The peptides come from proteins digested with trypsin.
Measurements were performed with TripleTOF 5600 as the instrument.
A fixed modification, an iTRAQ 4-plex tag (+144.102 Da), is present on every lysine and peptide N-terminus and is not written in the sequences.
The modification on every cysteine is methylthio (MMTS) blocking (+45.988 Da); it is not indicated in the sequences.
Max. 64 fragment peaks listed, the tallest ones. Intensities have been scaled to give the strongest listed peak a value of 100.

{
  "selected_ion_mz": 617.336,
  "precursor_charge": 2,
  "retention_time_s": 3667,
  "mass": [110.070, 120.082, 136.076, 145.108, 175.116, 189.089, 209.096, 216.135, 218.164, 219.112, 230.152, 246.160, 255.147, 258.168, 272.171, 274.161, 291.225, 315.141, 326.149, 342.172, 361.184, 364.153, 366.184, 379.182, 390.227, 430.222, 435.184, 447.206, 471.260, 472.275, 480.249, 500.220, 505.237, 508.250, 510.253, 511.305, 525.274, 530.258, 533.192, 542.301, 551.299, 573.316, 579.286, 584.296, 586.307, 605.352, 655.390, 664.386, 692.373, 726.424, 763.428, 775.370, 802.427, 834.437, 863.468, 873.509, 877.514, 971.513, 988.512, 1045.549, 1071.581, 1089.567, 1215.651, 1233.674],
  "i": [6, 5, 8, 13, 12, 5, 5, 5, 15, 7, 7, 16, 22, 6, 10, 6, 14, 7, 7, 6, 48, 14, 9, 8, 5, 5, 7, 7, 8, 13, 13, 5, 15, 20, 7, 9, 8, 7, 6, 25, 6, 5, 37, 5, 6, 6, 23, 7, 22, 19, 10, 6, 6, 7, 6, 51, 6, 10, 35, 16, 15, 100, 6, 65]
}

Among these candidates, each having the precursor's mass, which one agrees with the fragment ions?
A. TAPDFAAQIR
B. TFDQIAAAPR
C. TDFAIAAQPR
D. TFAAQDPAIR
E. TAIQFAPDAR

C: TDFAIAAQPR. How many b and y ions does each candidate match? 3 for A, 6 for B, 14 for C, 3 for D and 5 for E.

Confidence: confident
Peak identities: 175.116 (y1) | 272.171 (y2) | 471.260 (y4) | 542.301 (y5) | 655.390 (y6) | 726.424 (y7) | 873.509 (y8) | 988.512 (y9) | 246.160 (b1) | 361.184 (b2) | 508.250 (b3) | 579.286 (b4) | 692.373 (b5) | 834.437 (b7) | 255.147 (y2-17) | 525.274 (y5-17) | 971.513 (y9-17) | 218.164 (a1) | 480.249 (a3) | 219.112 (FA internal) | 120.082 (imm(F)) | 145.108 (intact tag)